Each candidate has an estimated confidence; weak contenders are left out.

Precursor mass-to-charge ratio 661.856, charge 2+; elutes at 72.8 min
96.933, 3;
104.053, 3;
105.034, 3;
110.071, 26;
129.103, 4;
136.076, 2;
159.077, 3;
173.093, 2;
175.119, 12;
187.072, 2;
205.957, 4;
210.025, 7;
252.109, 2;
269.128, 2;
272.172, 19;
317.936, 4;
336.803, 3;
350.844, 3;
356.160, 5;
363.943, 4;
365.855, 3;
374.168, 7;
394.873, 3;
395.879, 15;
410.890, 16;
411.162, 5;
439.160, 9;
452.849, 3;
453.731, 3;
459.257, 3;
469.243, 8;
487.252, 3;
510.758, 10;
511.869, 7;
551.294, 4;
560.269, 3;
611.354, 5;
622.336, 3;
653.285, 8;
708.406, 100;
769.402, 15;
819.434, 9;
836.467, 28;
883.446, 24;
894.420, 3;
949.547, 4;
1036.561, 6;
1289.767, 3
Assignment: ATNSLQPPIEPR (prob. 0.99)
Modified residues: none; Theoretical neutral mass: 1321.6990 Da; Share of listed intensity explained: 49%; Protein's organism: Trypanosoma cruzi; Observed mass: 1321.697 Da; Order taken from the database: A1-T2, N3-S4, P8-E10
Peak annotations: 173.093 [b2], 175.119 [y1], 269.128 [b3-H2O], 272.172 [y2], 356.160 [b4-H2O], 374.168 [b4], 459.257 [a5], 469.243 [b5-H2O], 487.252 [b5], 611.354 [y5], 708.406 [y6], 819.434 [y7-NH3], 836.467 [y7], 949.547 [y8]
Likely co-fragmented peptide: DADHNFANYVR, charge 2, m/z 661.30; its peaks: 187.072 [b2], 439.160 [b4], 551.294 [y4], 622.336 [y5], 769.402 [y6], 883.446 [y7]

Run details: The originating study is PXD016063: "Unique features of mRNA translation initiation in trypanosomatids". The study's record names Leishmania tarentolae and Trypanosoma cruzi strain CL Brener. Digestion enzyme: trypsin. Acquired on Q Exactive.